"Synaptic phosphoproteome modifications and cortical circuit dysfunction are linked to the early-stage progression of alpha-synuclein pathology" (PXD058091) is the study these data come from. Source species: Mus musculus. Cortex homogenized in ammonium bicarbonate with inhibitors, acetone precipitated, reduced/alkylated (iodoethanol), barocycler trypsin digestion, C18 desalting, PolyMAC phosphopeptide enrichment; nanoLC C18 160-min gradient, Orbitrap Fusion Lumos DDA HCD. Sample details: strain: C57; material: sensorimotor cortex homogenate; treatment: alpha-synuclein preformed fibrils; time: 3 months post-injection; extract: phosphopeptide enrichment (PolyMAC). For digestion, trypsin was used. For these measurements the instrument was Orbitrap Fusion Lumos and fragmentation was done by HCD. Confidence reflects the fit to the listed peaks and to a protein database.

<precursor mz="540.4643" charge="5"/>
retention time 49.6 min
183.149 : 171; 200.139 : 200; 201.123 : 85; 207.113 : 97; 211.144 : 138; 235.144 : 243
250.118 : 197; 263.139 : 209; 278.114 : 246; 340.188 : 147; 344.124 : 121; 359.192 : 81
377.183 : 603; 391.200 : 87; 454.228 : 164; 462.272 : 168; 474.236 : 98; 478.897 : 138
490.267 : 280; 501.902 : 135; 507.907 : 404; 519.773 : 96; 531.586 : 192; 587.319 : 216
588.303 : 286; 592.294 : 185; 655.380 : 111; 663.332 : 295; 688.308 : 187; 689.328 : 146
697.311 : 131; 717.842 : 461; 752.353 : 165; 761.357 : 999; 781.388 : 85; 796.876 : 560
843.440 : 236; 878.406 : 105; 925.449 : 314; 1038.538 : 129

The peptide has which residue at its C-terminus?
Lysine, symbol K.

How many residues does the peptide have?
Length: 24 residues.

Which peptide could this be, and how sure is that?
VYNIPLENYASGSDHLGSHERPDK (99%)

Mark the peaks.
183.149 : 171 internal IP-CO; 200.139 : 200 unknown; 201.123 : 85 unknown; 207.113 : 97 unknown; 211.144 : 138 internal IP; 235.144 : 243 a2
250.118 : 197 internal YN-CO; 263.139 : 209 b2; 278.114 : 246 internal YN; 340.188 : 147 internal PLE; 344.124 : 121 unknown; 359.192 : 81 y3
377.183 : 603 b3; 391.200 : 87 y6^2; 454.228 : 164 y8-H2O^2; 462.272 : 168 a4; 474.236 : 98 unknown; 478.897 : 138 y13^3
490.267 : 280 b4; 501.902 : 135 unknown; 507.907 : 404 y14^3; 519.773 : 96 y9^2; 531.586 : 192 y15^3; 587.319 : 216 b5
588.303 : 286 y10^2; 592.294 : 185 unknown; 655.380 : 111 unknown; 663.332 : 295 unknown; 688.308 : 187 unknown; 689.328 : 146 y12^2
697.311 : 131 unknown; 717.842 : 461 y13^2; 752.353 : 165 y14-H2O^2; 761.357 : 999 y14^2; 781.388 : 85 y6; 796.876 : 560 y15^2
843.440 : 236 unknown; 878.406 : 105 y16^2; 925.449 : 314 y8; 1038.538 : 129 y9
Apparently also in the isolation window: KADIGVAMGIAGSDVSK (3+), giving b2 200.14, y6 592.29, b7 655.38, y7 663.33, b9 843.44